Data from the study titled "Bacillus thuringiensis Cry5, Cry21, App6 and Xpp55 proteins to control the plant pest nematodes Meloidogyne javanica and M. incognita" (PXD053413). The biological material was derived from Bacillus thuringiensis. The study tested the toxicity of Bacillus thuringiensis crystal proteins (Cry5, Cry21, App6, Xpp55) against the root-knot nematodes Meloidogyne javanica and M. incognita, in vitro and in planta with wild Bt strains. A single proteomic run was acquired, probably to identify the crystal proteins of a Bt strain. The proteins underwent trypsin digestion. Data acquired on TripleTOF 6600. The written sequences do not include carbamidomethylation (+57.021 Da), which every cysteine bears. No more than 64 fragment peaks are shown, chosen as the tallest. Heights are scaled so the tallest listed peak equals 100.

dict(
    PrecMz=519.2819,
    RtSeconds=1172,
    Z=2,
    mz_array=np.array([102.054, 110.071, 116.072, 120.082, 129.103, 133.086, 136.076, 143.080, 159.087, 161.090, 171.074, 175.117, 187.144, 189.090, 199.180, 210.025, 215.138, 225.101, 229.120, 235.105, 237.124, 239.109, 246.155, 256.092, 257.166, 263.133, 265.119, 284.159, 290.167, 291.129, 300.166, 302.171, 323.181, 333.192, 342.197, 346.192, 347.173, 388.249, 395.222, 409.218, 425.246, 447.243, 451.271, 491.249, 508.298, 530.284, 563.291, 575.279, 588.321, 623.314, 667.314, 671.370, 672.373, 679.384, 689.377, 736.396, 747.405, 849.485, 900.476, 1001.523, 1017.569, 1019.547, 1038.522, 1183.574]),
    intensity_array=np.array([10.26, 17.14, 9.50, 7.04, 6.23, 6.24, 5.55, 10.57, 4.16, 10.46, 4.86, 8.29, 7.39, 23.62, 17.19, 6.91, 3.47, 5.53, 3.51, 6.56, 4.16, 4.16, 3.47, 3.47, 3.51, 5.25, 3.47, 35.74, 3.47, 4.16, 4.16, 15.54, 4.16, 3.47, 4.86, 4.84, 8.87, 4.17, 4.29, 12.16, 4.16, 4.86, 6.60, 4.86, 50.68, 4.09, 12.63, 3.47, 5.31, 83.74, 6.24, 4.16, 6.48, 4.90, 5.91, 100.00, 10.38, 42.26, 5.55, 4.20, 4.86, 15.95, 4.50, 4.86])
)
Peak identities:
m/z 175.117: y1 +R
m/z 246.155: y2 +A
m/z 409.218: y3 +Y
m/z 508.298: y4 +V
m/z 623.314: y5 +D
m/z 736.396: y6 +I
m/z 849.485: y7 +I
m/z 425.246: y7 2+
m/z 189.090: b2 +ST
m/z 302.171: b3 +I
m/z 530.284: b5 +ID
m/z 171.074: b2-H2O
m/z 284.159: b3-H2O
m/z 161.090: a2
m/z 187.144: int. TI-CO
m/z 215.138: int. TI
m/z 229.120: int. ID
m/z 491.249: int. IDVY
m/z 136.076: imm. Y
Sequence: STIIDVYAR [firm]
Mods: none | Error: -5.8 ppm | Protein's organism: Bacillus thuringiensis